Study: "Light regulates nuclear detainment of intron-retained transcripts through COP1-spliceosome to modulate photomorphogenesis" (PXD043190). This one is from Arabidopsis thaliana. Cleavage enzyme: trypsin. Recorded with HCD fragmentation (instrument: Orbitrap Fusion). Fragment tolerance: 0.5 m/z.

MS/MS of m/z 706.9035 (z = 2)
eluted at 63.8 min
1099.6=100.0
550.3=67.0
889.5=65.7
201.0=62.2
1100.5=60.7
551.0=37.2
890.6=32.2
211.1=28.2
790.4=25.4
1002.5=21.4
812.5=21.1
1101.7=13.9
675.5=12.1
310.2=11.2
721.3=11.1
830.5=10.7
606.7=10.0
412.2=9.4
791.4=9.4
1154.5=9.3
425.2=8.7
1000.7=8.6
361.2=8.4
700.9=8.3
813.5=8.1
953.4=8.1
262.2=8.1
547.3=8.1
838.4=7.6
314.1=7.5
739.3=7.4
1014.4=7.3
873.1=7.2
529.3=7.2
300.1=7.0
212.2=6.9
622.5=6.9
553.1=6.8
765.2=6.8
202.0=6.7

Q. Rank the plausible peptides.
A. SLIPIVDQSVVDK
Probability correct: 0.99
Other candidates: none found

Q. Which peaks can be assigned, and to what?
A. 262.2 [y2]; 361.2 [y3]; 547.3 [y5]; 675.5 [y6]; 790.4 [y7]; 889.5 [y8]; 1002.5 [y9]; 1099.6 [y10]; 550.3 [y10²⁺]; 606.7 [y11²⁺]; 201.0 [b2]; 314.1 [b3]; 953.4 [b9]; 529.3 [y5-H2O]; 791.4 [y7 13C]; 890.6 [y8 13C]; 1100.5 [y10 13C]